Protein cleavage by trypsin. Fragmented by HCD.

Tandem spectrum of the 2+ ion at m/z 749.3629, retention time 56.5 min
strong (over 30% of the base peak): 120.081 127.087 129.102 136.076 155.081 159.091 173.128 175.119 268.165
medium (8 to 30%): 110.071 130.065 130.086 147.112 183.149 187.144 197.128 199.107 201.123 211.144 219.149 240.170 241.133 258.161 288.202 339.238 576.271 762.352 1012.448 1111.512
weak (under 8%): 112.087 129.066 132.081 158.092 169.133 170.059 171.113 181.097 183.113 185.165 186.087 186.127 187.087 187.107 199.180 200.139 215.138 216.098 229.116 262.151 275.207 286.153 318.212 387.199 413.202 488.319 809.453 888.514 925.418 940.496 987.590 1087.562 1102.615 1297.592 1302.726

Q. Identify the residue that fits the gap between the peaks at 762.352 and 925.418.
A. gap=163.066; residue=tyrosine (Y); residue mass=163.063

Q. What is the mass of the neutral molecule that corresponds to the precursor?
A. The calculation (m/z − 1.00728) × 2 returns 1496.711 Da.

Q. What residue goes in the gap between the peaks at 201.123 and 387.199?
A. Gap of 186.076 observed, consistent with residue mass 186.079 for tryptophan (W).

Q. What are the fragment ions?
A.
112.087	Imm-R-17
136.076	Imm-Y
158.092	y1-17
159.091	Imm-W
173.128	a2
175.119	y1
183.113	b2-18
201.123	b2
387.199	b3
576.271	y5
762.352	y6
925.418	y7
1012.448	y8
1111.512	y9
1297.592	y10

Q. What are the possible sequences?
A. SIWVSYWSQADR
Conf.: high, 99%
Alternatives: none

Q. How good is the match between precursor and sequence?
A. Using the theoretical m/z of 749.3597, one obtains an error of +4.3 ppm.

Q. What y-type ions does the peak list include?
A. y1, y5, y6, y7, y8, y9 and y10.

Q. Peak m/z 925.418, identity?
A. The ion observed at m/z 925.418 is y7. It represents the last 7 residues (YWSQADR), charge 1+.